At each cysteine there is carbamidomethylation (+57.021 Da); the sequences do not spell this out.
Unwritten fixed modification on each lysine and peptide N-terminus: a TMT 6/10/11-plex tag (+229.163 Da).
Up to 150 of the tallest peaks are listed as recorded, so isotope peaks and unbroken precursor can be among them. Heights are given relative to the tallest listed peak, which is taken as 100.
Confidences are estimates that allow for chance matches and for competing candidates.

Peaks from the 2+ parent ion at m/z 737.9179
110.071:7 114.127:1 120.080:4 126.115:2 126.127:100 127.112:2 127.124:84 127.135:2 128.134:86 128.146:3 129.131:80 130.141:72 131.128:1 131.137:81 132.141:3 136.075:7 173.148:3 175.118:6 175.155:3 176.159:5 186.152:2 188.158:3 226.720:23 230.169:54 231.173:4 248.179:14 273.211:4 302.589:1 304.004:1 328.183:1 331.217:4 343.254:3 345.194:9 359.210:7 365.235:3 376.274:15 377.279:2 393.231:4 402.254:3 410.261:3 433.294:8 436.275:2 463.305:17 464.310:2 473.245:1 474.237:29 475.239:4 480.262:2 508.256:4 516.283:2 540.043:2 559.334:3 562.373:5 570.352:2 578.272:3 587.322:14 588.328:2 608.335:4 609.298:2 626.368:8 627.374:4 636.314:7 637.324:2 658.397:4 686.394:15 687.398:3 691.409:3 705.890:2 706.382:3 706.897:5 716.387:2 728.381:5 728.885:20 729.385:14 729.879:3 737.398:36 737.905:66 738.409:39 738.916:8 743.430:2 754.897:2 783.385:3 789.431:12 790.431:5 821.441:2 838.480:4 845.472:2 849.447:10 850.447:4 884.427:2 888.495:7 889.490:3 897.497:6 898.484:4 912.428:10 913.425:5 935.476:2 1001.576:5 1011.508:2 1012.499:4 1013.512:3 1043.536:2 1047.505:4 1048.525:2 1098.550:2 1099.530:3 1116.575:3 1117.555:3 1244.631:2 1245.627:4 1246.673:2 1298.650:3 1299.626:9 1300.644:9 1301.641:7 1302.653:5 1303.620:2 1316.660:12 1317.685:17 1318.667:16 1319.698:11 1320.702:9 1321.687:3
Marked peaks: 376.274 (y1 +K) | 463.305 (y2 +S) | 626.368 (y3 +Y) | 789.431 (y4 +Y) | 888.495 (y5 +V) | 1001.576 (y6 +I) | 359.210 (b1 +E) | 474.237 (b2 +D) | 587.322 (b3 +I) | 686.394 (b4 +V) | 849.447 (b5 +Y) | 1012.499 (b6 +Y) | 1099.530 (b7 +S) | 331.217 (a1) | 559.334 (a3) | 658.397 (a4) | 737.905 (prec(2+)) | 328.183 (int(DIV)) | 136.075 (imm. Y) | 230.169 (cleaved tag) | 126.127 (reporter) | 127.124 (reporter) | 127.135 (reporter) | 128.134 (reporter) | 129.131 (reporter) | 130.141 (reporter) | 131.137 (reporter) | 132.141 (reporter isotope) | 231.173 (cleaved tag isotope) | 377.279 (y1 isotope) | 464.310 (y2 isotope) | 475.239 (b2 isotope) | 588.328 (b3 isotope) | 627.374 (y3 isotope) | 687.398 (b4 isotope) | 738.409 (prec(2+) isotope) | 738.916 (prec(2+) 2nd isotope) | 790.431 (y4 isotope) | 850.447 (b5 isotope) | 889.490 (y5 isotope) | 1013.512 (b6 isotope)
Proposed peptide: EDIVYYSK
Reliability: 90%
Not ruled out: none close
Formula: C63[13C]8H109N11[15N]2O20; Precursor error: +6.2 ppm; Measured neutral mass: 1473.821 Da

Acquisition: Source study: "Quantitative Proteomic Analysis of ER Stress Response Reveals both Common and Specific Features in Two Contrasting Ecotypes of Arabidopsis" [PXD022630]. Organism: Arabidopsis thaliana. Whole 9-day-old seedlings treated 12 h with 5 µg/mL tunicamycin or untreated; urea lysis, TCA precipitation, trypsin digestion, TMT labelling, high-pH reverse-phase fractionation, nanoLC-MS/MS on Q Exactive Plus. Sample conditions: material: whole seedlings. Protease: trypsin. Fragmentation by HCD.